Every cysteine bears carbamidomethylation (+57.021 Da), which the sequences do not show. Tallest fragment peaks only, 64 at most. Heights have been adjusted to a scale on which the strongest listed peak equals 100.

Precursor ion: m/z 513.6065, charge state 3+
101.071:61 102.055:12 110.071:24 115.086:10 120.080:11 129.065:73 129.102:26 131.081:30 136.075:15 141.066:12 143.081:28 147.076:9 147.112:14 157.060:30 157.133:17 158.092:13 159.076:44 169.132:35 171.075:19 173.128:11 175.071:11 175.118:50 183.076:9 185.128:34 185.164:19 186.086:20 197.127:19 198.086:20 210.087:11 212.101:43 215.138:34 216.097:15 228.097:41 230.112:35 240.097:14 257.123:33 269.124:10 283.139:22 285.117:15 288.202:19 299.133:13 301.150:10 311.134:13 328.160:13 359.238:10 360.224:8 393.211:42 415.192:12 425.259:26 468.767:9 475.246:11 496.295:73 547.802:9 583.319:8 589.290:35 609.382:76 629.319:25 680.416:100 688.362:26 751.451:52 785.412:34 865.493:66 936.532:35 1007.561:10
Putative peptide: GASSAASAANAAIAHIR
Certainty: 99%
Alternative assignments: n/a
Formula: C63H107N23O22; Monoisotopic mass: 1537.7961 Da; Precursor mass error: +1.0 ppm; Share of listed intensity explained: 67%; Bond coverage: 14 of 16; Neutral mass: 1537.798 Da
Explained peaks: 680.416 is y6; 609.382 is y5; 496.295 is y4; 129.065 is b2; 865.493 is y8; 101.071 is a2; 751.451 is y7; 175.118 is y1; 159.076 is int. AS; 212.101 is int. SAA-H2O; 936.532 is y9; 230.112 is int. SAA; 185.128 is int. AI; 257.123 is int. AAN; 131.081 is int. AS-CO; 157.060 is int. SS-H2O; 143.081 is int. AA; 425.259 is y3; 110.071 is imm. H; 186.086 is int. AN; 198.086 is b3-H2O; 288.202 is y2; 157.133 is int. AI-CO; 216.097 is b3; 285.117 is b4-H2O; 328.160 is int. AANA; 158.092 is y1-NH3; 141.066 is int. AS-H2O; 175.071 is int. SS; 301.150 is int. AASA; 115.086 is int. AA-CO; 1007.561 is y10; 468.767 is y9++; 147.076 is int. SS-CO; 547.802 is y11++; 583.319 is y12++

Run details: Enzyme: trypsin. Spectra were acquired on Q Exactive. Multiply charged fragments may be listed at their singly charged m/z, since the data were charge-deconvoluted.